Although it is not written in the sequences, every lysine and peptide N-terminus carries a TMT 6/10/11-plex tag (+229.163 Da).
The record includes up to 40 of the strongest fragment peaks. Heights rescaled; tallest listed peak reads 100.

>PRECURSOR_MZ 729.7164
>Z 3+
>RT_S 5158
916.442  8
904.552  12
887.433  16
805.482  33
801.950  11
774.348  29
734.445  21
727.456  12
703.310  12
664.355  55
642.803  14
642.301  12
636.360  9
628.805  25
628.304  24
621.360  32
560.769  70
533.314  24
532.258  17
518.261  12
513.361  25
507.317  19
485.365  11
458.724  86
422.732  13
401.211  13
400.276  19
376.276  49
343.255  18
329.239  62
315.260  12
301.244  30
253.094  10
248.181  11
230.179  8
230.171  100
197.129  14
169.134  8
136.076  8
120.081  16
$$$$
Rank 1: TTTMHDFGYVALNMK [99%]
Formula: C92[13C]8H157N21[15N]2O27S2
Error: +0.2 ppm
Bonds covered: 12 of 14
From protein: Titin (sls, Q9I7U4)
Residues: 1739-1753
Organism: Drosophila melanogaster
Precursor neutral mass: 2186.127 Da
Peak identities: 230.171: whole tag, 458.724: b6++, 560.769: b8++, 664.355: b4, 376.276: y1, 805.482: y5, 621.360: y3, 533.314: b3, 734.445: y4, 507.317: y2, 532.258: b7++, 120.081: imm. F, 642.803: b9++ iso1, 401.211: b5++, 904.552: y6, 642.301: b9++, 253.094: internal-HD, 636.360: y9++, 136.076: imm. Y, 916.442: b6

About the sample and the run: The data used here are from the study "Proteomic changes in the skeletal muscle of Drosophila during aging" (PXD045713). The sample under study is from Drosophila melanogaster. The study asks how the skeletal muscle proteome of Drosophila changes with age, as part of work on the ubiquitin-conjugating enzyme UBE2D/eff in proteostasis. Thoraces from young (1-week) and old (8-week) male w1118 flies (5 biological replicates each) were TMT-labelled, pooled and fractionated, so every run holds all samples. Thoraces (50 per sample) homogenised in 8 M urea, LysC/trypsin digestion, TMT 10-plex labelling, pooled, basic pH reverse-phase fractionation, acidic pH C18 nanoLC-MS/MS on Orbitrap Fusion, data-dependent HCD. Experimental condition: run type: fraction series; strain: w1118; material: thorax (skeletal muscle), male; mixed conditions: age 1 week and 8 weeks; fraction: 3. Proteins were subjected to digestion with trypsin. Mass spectrometer Orbitrap Fusion, fragmentation HCD.